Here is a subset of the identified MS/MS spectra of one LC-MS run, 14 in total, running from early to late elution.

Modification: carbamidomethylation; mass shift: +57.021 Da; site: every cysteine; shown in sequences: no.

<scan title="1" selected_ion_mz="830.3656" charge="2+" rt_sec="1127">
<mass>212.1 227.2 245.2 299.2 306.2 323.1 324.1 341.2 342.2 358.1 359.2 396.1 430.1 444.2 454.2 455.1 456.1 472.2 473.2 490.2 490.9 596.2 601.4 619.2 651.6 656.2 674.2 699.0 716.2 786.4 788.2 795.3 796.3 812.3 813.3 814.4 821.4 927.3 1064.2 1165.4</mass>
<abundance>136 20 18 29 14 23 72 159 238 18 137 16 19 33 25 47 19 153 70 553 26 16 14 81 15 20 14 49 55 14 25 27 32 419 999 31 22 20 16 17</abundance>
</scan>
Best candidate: DELHTHMEEHPER
Chance of being right: 0.90
Next best: none
Mods: none
Theoretical neutral mass: 1658.7107 Da
Cleavages seen: 1 of 12
Interpreted peaks: y6 = 796.3, y7-18(2+) = 455.1, b2-18 = 227.2, b3-17 = 341.2, precursor-18(2+) = 821.4

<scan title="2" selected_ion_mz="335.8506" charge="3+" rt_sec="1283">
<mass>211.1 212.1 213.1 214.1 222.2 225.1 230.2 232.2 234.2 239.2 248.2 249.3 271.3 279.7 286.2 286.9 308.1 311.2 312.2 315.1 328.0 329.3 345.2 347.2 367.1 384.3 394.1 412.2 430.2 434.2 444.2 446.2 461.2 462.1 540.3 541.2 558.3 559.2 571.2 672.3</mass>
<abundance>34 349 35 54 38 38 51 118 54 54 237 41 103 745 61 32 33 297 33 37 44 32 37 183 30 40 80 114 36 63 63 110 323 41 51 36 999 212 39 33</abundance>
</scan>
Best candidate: GYITHSLSK
Chance of being right: 0.90
Next best: none
Mods: none
Theoretical neutral mass: 1004.5291 Da
Cleavages seen: 6 of 8
Interpreted peaks: y2 = 234.2, y3 = 347.2, y4 = 434.2, y5 = 571.2, y5(2+) = 286.2, y6 = 672.3, b8(2+) = 430.2

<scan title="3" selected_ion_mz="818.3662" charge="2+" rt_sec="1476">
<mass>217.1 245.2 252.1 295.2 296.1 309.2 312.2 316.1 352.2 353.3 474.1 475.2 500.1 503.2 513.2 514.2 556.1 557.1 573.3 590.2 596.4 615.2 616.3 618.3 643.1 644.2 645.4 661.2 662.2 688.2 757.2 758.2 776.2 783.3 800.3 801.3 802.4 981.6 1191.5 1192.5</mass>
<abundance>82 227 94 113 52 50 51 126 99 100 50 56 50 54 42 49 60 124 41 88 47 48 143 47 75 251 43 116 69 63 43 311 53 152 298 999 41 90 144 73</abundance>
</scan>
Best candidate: DEAEPITESEESATK
Chance of being right: 0.90
Next best: none
Mods: none
Theoretical neutral mass: 1634.7159 Da
Cleavages seen: 4 of 14
Interpreted peaks: y9 = 981.6, y11 = 1191.5, y11(2+) = 596.4, y12(2+) = 661.2, b2 = 245.2, b3 = 316.1, a2 = 217.1, a5 = 514.2, y11 M+1 = 1192.5

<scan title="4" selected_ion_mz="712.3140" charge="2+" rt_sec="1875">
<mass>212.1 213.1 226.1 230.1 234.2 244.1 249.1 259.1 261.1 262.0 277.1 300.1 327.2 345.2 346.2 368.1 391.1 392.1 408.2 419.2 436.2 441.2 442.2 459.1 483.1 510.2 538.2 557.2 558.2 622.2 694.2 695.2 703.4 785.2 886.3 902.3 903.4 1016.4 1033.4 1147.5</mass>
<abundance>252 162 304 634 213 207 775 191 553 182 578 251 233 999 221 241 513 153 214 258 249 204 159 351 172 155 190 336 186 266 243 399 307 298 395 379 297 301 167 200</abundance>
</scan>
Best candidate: M[Oxidation]ENFTYYNPTK
Chance of being right: 0.99
Next best: none
Mods: oxidation on M1
Theoretical neutral mass: 1422.6126 Da
Cleavages seen: 7 of 10
Interpreted peaks: y3 = 345.2, y4 = 459.1, y5 = 622.2, y6 = 785.2, y7 = 886.3, y8 = 1033.4, y9 = 1147.5, b2 = 277.1, b3 = 391.1, b4 = 538.2, y3-18 = 327.2, y4-18 = 441.2, b2-18 = 259.1, a2 = 249.1, a4 = 510.2, precursor-18(2+) = 703.4, b3 M+1 = 392.1

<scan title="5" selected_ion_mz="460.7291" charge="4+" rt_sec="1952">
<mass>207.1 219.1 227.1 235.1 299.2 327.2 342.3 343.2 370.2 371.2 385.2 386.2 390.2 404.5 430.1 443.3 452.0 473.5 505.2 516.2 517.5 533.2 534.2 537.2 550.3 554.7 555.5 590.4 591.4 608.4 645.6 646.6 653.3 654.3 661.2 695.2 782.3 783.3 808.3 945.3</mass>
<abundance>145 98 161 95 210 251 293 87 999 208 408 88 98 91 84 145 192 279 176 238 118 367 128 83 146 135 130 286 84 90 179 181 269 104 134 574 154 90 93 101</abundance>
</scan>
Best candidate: RAAAYQAYYEHMPLR
Chance of being right: 0.99
Next best: none
Mods: none
Theoretical neutral mass: 1838.8886 Da
Cleavages seen: 9 of 14
Interpreted peaks: y3 = 385.2, y4 = 516.2, y5 = 653.3, y5(2+) = 327.2, y6 = 782.3, y7 = 945.3, y7(2+) = 473.5, y8(2+) = 554.7, y9(2+) = 590.4, b3 = 299.2, b5 = 533.2, b6 = 661.2, a5 = 505.2, b4 or y8(3+) = 370.2, y3 M+1 = 386.2, b5 M+1 = 534.2, y6 M+1 = 783.3

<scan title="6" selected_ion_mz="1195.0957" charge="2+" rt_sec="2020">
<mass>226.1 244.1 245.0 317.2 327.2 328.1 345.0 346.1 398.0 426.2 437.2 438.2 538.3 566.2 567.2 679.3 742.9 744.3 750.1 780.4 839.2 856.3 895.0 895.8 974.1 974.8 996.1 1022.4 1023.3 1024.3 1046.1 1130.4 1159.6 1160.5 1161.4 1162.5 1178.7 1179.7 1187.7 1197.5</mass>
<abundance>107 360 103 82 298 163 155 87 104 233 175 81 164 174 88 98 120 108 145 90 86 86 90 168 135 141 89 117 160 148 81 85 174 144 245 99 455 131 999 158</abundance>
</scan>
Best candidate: NETVTNTIQQTHQNTLEYVR
Chance of being right: 0.90
Next best: none
Mods: none
Theoretical neutral mass: 2388.1670 Da
Cleavages seen: 8 of 19
Interpreted peaks: y3 = 437.2, y4 = 566.2, y5 = 679.3, y6 = 780.4, y8 = 1022.4, y9 = 1159.6, b2 = 244.1, b3 = 345.0, b2-18 = 226.1, b3-18 = 327.2, b4-18 = 426.2, b8-17 = 856.3, a3 = 317.2, y4 M+1 = 567.2, y9 M+1 = 1160.5

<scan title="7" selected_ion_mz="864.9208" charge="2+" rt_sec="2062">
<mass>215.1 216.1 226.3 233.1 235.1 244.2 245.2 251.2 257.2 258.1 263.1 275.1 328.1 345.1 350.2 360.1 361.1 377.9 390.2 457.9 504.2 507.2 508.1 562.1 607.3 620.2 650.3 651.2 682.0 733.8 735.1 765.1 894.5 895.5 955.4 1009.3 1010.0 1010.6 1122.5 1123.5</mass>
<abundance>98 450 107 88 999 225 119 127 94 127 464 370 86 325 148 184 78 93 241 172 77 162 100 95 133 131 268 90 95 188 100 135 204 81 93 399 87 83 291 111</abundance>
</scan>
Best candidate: VYSQEIDEDFIDKK
Chance of being right: 0.99
Next best: none
Mods: none
Theoretical neutral mass: 1727.8254 Da
Cleavages seen: 9 of 13
Interpreted peaks: y2 = 275.1, y3 = 390.2, y5 = 650.3, y6 = 765.1, y7 = 894.5, y8 = 1009.3, y9 = 1122.5, y9(2+) = 562.1, y12(2+) = 733.8, b2 = 263.1, b3 = 350.2, b5 = 607.3, y2-18 = 257.2, y2-17 = 258.1, a2 = 235.1, y5 M+1 = 651.2, y7 M+1 = 895.5, y9 M+1 = 1123.5

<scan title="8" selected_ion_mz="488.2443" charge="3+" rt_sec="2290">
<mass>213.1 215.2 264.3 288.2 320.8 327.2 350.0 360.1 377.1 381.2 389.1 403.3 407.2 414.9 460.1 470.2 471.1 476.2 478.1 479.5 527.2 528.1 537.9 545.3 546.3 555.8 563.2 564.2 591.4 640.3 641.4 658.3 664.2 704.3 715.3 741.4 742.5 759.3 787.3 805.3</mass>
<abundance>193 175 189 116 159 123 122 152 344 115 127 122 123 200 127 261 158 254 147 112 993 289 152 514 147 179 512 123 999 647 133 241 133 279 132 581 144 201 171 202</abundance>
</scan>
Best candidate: ALPAPDFSTSVSDR
Chance of being right: 0.90
Next best: none
Mods: none
Theoretical neutral mass: 1461.7100 Da
Cleavages seen: 6 of 13
Interpreted peaks: y3 = 377.1, y4 = 476.2, y5 = 563.2, y6 = 664.2, y10(2+) = 555.8, y11(2+) = 591.4, y3-17 = 360.1, y5 M+1 = 564.2

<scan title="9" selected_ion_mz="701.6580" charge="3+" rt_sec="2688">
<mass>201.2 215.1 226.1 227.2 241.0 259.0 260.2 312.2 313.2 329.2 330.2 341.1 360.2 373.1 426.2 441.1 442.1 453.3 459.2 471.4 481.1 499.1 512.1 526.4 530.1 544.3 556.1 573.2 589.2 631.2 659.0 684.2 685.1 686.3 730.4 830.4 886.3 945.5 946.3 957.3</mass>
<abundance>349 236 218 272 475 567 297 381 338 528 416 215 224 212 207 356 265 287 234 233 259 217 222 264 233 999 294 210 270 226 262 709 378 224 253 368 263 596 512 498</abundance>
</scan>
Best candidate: EAEEEAAEEAVDAQEELLK
Chance of being right: 0.99
Next best: none
Mods: none
Theoretical neutral mass: 2101.9539 Da
Cleavages seen: 8 of 18
Interpreted peaks: y3 = 373.1, y7 = 830.4, y8 = 945.5, b2 = 201.2, b4 = 459.2, b6 = 659.0, b7 = 730.4, b10(2+) = 530.1, b4-18 = 441.1, y5 or a6 = 631.2

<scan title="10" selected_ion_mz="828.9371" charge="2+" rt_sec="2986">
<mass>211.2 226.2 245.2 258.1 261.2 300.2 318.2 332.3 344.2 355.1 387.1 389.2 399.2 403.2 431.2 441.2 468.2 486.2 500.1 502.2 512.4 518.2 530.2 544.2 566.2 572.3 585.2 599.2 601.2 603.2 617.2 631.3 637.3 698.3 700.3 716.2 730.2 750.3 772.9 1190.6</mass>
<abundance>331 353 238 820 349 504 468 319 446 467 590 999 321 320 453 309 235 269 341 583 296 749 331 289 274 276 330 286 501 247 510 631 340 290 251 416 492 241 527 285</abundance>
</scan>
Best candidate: LPAGEYYLLAYAANK
Chance of being right: 0.90
Next best: none
Mods: none
Theoretical neutral mass: 1655.8559 Da
Cleavages seen: 9 of 14
Interpreted peaks: y2 = 261.2, y3 = 332.3, y4 = 403.2, y5 = 566.2, y6 = 637.3, y7 = 750.3, b2 = 211.2, b5 = 468.2, b6 = 631.3, a6 = 603.2

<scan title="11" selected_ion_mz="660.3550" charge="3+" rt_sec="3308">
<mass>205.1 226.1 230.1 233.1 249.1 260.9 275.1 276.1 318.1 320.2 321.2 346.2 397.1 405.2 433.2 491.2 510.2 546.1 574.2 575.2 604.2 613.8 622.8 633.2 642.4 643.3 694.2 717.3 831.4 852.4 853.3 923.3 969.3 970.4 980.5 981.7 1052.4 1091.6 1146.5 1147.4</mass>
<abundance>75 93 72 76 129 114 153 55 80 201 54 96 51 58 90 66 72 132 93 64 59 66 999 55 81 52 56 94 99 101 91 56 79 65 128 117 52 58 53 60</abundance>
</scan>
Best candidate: VGYIGFVPPQIMTWDKK
Chance of being right: 0.90
Next best: none
Mods: none
Theoretical neutral mass: 1978.0386 Da
Cleavages seen: 5 of 16
Interpreted peaks: y2 = 275.1, y9 = 1146.5, y9(2+) = 574.2, y10(2+) = 622.8, b3 = 320.2, b4 = 433.2

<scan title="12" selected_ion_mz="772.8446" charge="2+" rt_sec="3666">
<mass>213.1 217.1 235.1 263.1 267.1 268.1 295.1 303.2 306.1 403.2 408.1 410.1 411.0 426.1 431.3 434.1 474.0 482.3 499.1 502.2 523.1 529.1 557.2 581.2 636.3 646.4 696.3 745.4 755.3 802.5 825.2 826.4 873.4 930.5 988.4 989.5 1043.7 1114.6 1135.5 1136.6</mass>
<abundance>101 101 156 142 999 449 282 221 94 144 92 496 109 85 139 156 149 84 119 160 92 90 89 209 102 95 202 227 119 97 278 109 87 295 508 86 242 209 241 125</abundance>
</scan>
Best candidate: FFDFYEDFMGVK
Chance of being right: 0.99
Next best: none
Mods: none
Theoretical neutral mass: 1543.6694 Da
Cleavages seen: 8 of 11
Interpreted peaks: y3 = 303.2, y4 = 434.1, y5 = 581.2, y6 = 696.3, y7 = 825.2, y8 = 988.4, y9 = 1135.5, b2 = 295.1, b3 = 410.1, b4 = 557.2, a2 = 267.1, b3 M+1 = 411.0, y7 M+1 = 826.4, y8 M+1 = 989.5, y9 M+1 = 1136.6

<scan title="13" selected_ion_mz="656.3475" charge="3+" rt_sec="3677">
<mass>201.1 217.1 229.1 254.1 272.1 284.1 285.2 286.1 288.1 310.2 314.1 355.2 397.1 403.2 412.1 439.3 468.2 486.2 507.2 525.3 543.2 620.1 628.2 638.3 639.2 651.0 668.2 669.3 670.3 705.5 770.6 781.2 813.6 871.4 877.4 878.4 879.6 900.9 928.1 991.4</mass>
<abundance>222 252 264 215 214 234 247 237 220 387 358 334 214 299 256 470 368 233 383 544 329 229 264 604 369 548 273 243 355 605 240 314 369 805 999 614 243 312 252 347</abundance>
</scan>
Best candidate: NGLGGLNAFAVTAIEAAYSK
Chance of being right: 0.90
Next best: none
Mods: none
Theoretical neutral mass: 1966.0160 Da
Cleavages seen: 6 of 19
Interpreted peaks: y3 = 397.1, y4 = 468.2, y6 = 668.2, y7 = 781.2, y16(2+) = 813.6, b3 = 285.2, y2-17 = 217.1

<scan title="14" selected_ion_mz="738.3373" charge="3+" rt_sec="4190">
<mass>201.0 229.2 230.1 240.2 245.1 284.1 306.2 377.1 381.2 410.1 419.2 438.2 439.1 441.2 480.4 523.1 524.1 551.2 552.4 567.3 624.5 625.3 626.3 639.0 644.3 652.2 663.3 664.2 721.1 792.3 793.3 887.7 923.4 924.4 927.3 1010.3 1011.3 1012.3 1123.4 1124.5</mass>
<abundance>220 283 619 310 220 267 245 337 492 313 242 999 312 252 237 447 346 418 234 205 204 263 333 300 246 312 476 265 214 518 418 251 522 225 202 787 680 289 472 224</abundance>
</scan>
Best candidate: [Gln->pyro-Glu]-QGDPGITQFYLSMEDELMR
Chance of being right: 0.99
Next best: none
Mods: cyclisation to pyroglutamate on the N-terminus
Theoretical neutral mass: 2211.9817 Da
Cleavages seen: 13 of 18
Interpreted peaks: y2 = 306.2, y3 = 419.2, y5 = 663.3, y6 = 792.3, y7 = 923.4, y8 = 1010.3, y9 = 1123.4, b3 = 284.1, b4 = 381.2, b5 = 438.2, b6 = 551.2, b7 = 652.2, b9 = 927.3, b5 M+1 = 439.1, y5 M+1 = 664.2, y7 M+1 = 924.4, y9 M+1 = 1124.5

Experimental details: Sample species: Bacillus subtilis subsp. subtilis NCIB 3610 = ATCC 6051 = DSM 10. Sample conditions: strain: NCIB 3610; material: pellicle biofilm cells; time: 28 h. The peptides result from digestion with trypsin. Dissociation method: HCD. MS2 resolution: low (0.5 m/z tolerance).